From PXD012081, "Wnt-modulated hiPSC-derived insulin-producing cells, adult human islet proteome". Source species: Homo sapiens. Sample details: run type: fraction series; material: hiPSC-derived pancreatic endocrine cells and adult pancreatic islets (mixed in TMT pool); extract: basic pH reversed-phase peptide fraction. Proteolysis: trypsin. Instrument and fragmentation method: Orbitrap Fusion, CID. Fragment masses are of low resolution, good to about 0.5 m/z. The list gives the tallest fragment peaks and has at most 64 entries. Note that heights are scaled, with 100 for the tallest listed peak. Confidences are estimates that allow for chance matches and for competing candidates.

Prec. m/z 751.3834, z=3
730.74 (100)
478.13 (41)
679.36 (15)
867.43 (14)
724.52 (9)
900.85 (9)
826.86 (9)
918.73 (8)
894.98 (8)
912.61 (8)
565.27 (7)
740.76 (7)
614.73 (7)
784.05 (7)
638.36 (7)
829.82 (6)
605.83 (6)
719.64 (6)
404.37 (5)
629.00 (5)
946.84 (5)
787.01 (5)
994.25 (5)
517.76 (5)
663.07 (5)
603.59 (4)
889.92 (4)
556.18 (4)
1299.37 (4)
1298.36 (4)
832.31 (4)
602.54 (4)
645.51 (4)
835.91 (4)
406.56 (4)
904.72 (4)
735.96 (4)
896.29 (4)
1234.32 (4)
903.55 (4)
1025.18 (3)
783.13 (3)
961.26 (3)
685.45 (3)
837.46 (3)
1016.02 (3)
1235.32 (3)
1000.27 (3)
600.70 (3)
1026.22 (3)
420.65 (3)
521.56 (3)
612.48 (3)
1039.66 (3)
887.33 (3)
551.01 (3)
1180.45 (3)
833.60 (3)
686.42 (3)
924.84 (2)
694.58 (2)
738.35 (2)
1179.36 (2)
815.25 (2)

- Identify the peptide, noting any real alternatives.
  (+229.16)-RENPLDSSVEFM(+15.99)QIWR
Posterior probability: 0.99

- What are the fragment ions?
  478.13 b6++ | 1039.66 b15++